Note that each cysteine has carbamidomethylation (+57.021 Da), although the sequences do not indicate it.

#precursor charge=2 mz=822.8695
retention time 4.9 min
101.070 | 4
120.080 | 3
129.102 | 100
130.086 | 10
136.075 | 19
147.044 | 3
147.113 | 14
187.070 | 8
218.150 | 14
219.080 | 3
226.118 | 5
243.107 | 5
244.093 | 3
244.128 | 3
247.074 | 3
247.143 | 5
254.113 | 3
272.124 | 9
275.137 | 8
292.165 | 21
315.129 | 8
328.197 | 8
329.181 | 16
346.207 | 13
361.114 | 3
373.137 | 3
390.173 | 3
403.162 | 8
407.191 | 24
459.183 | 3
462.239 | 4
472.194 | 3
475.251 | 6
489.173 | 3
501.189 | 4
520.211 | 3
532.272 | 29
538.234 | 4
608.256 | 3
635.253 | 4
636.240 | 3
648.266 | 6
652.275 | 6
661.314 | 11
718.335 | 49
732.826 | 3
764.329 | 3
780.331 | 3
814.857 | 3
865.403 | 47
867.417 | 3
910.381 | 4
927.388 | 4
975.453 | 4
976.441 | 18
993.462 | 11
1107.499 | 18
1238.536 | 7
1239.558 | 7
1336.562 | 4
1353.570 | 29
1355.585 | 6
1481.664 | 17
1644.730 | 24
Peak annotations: 101.070 [immonium Q], 120.080 [immonium F], 129.102 [y(1)-H2O], 130.086 [y(1)-NH3], 136.075 [immonium Y], 147.113 [y(1)], 187.070 [internal GE], 218.150 [y(2)], 219.080 [internal DM-CO], 243.107 [internal NQ], 244.093 [internal GEG], 244.128 [internal KD], 247.074 [internal DM], 275.137 [b(2)-NH3], 292.165 [b(2)], 315.129 [internal GEQ], 328.197 [y(3)-H2O], 329.181 [y(3)-NH3], 346.207 [y(3)], 361.114 [internal DMN], 373.137 [internal GEGE], 407.191 [b(3)], 475.251 [y(4)], 489.173 [internal DMNQ], 532.272 [y(5)], 538.234 [b(4)], 635.253 [b(5)-NH3], 652.275 [b(5)], 661.314 [y(6)], 718.335 [y(7)], 732.826 [y(13)-NH3++], 780.331 [b(6)], 865.403 [y(8)], 910.381 [b(7)-NH3], 975.453 [y(9)-H2O], 976.441 [y(9)-NH3], 993.462 [y(9)], 1107.499 [y(10)], 1238.536 [y(11)], 1353.570 [y(12)], 1481.664 [y(13)], 1644.730 [precursor]
First choice: YKDMNQFGEGEQAK
Estimated probability: 0.99
Chemical formula: C70H105N19O25S; Matched intensity: 86%; Bond coverage: 13 of 13

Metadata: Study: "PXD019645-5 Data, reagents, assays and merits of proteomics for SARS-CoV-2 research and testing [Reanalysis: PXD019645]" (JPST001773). Protein cleavage by trypsin. What were the spectra measured on? Orbitrap Fusion Lumos.